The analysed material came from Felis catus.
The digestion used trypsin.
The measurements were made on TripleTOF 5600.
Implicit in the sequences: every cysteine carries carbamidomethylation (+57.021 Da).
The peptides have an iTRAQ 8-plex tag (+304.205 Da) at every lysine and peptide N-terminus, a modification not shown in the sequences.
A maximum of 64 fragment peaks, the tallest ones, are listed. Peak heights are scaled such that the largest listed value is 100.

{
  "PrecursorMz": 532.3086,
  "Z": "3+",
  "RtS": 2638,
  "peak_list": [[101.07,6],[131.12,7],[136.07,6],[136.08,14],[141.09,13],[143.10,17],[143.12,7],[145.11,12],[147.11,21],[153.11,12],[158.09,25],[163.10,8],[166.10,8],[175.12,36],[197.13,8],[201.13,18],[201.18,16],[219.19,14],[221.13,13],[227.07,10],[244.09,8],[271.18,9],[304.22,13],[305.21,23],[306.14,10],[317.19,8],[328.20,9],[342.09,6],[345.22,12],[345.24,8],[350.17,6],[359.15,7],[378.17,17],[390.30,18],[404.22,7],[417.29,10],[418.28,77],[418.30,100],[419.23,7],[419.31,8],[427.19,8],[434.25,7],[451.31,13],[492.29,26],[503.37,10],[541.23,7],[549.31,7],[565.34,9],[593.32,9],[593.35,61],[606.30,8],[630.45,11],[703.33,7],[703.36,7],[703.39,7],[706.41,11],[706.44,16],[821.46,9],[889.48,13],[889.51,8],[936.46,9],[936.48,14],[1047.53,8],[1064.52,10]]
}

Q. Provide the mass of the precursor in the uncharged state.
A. Using (m/z − 1.00728) × 3, the mass is 1593.904 Da.

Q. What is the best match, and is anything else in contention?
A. LLQDDITFGLR [99%]

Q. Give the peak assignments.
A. 418.30 b1+; 593.35 y5+; 175.12 y1+; 492.29 y4+; 158.09 y1-NH3+; 390.30 a1+; 936.48 y8+; 889.48 b5+; 345.22 y3+; 706.41 y6+; 1064.52 y9+; 306.14 internal TFG; 328.20 y3-NH3+; 821.46 y7+; 271.18 y2-NH3+; 419.23 internal ITFG; 101.07 imm Q

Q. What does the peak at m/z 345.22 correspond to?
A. Identity of m/z 345.22: y3+ - the last 3 residues (GLR), charge 1+.

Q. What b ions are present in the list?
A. b1 and b5.

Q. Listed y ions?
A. y1, y3, y4, y5, y6, y7, y8 and y9.

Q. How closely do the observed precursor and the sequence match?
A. The mass error is +0.4 ppm, as the calculated m/z is 532.3084.